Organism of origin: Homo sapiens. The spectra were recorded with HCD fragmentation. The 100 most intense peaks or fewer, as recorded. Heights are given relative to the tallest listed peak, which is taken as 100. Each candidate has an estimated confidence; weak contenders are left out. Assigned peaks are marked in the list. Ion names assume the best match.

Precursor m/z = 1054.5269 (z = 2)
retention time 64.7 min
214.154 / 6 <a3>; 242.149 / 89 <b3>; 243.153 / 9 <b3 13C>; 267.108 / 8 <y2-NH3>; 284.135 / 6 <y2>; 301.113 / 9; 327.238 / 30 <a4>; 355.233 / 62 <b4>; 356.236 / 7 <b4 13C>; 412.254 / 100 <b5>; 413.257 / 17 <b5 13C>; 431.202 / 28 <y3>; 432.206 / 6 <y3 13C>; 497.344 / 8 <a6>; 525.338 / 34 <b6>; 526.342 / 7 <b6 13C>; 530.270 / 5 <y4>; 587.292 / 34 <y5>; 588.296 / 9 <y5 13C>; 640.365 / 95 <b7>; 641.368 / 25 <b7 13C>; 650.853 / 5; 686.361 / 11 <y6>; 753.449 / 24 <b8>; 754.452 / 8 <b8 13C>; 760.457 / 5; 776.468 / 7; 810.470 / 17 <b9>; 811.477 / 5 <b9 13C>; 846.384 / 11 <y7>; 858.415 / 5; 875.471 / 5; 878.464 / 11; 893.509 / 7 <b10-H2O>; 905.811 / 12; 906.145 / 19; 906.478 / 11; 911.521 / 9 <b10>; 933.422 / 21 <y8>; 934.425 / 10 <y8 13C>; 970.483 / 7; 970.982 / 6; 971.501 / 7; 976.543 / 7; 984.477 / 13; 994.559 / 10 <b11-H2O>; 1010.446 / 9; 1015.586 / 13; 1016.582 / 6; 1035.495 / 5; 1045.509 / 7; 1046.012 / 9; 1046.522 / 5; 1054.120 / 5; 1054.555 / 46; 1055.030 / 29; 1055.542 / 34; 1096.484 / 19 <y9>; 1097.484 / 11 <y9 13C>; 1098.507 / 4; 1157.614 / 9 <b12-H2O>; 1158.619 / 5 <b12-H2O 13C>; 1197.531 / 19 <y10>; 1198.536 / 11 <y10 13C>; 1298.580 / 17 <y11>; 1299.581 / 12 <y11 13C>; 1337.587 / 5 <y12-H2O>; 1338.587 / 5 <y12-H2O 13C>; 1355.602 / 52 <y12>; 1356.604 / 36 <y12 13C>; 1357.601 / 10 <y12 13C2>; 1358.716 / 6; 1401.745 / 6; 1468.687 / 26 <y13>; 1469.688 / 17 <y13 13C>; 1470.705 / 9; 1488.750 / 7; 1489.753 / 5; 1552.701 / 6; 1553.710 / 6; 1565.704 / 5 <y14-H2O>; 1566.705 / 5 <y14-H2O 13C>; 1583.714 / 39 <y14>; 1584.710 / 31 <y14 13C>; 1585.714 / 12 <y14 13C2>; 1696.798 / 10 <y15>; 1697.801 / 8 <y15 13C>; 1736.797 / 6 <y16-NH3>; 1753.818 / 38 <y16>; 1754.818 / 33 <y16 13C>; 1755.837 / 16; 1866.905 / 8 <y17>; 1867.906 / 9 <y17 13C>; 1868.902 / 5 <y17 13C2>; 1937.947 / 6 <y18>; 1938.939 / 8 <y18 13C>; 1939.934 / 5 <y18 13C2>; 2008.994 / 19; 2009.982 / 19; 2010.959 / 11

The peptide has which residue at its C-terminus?
Histidine (H).

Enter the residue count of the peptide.
Peptide length = 20 residues.

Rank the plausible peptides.
GIAIGIDLGTTYSC[Carbamidomethyl]VGVFQH
Reliability: 99%

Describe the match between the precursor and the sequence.
The calculated value is m/z 1054.5277, and the resulting error is -0.7 ppm.

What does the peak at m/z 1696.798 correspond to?
At m/z 1696.798: y15, corresponding to the last 15 residues (IDLGTTYSCVGVFQH), charge 1+.

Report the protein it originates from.
Heat shock 70 kDa protein 1-like (HSPA1L, P34931), residues 6 to 25.

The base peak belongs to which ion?
The ion b5 accounts for m/z 412.254: the first 5 residues (GIAIG), charge 1+.